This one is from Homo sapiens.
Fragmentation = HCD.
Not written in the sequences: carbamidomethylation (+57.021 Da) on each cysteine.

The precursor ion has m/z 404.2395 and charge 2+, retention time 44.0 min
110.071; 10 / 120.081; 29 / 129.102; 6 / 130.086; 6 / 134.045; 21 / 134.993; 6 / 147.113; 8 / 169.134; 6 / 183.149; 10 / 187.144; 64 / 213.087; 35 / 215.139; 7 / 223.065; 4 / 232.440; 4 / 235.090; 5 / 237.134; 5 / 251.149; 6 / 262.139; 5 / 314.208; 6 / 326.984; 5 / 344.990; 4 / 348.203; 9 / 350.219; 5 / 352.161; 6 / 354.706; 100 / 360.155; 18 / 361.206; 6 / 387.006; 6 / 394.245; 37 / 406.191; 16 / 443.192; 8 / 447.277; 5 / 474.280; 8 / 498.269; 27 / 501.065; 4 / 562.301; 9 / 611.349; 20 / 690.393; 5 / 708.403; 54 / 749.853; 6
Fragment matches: 147.113 -> y1 +K, 262.139 -> y2 +D, 361.206 -> y3 +V, 498.269 -> y4 +H, 611.349 -> y5 +L, 708.403 -> y6 +P, 354.706 -> y6²⁺, 447.277 -> b4, 129.102 -> y1-H2O, 130.086 -> y1-NH3, 690.393 -> y6-H2O, 169.134 -> a2, 237.134 -> internal-HV, 251.149 -> internal-LH, 348.203 -> internal-PLH, 350.219 -> internal-LHV, 352.161 -> internal-HVD, 562.301 -> internal-PLHVD, 110.071 -> imm H
Assignment: VPLHVDK
Estimated probability: 0.99
Modifications: none | Elemental formula: C37H62N10O10 | Theoretical neutral mass: 806.4650 Da | Precursor error: -0.7 ppm | Intensity explained: 50% | Bond coverage: 6 of 6 | Protein: Beta,beta-carotene 15,15'-dioxygenase (BCO1, Q9HAY6) | Position in protein: 361-367 | Taxon: Homo sapiens